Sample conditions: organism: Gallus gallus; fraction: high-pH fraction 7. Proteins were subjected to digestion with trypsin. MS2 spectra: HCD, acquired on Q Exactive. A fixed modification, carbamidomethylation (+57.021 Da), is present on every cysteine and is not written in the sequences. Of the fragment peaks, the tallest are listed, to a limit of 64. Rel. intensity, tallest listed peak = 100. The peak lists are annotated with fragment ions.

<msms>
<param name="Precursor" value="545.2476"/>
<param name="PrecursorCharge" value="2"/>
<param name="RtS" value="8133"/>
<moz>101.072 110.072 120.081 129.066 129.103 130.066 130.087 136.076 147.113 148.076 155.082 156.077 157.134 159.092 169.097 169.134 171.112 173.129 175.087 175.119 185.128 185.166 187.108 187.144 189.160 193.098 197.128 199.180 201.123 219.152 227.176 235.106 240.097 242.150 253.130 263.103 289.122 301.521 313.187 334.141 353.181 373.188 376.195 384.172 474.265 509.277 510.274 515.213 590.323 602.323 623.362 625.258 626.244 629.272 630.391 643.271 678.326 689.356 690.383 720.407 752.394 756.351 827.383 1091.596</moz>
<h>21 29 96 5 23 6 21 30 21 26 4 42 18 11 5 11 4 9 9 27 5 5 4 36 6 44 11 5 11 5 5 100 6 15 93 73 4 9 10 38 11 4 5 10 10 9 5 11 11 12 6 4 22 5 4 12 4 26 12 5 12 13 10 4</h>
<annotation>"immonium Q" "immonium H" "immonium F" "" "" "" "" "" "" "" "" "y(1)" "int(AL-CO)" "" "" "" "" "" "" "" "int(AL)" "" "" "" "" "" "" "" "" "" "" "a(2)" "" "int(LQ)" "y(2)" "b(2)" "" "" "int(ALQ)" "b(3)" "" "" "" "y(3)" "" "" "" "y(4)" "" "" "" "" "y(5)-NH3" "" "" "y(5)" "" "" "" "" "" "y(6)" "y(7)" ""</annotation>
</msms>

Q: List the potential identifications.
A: DFALQMMPH
P(correct): 99%

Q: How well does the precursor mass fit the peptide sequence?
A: Computed m/z 545.2464, giving +2.1 ppm error.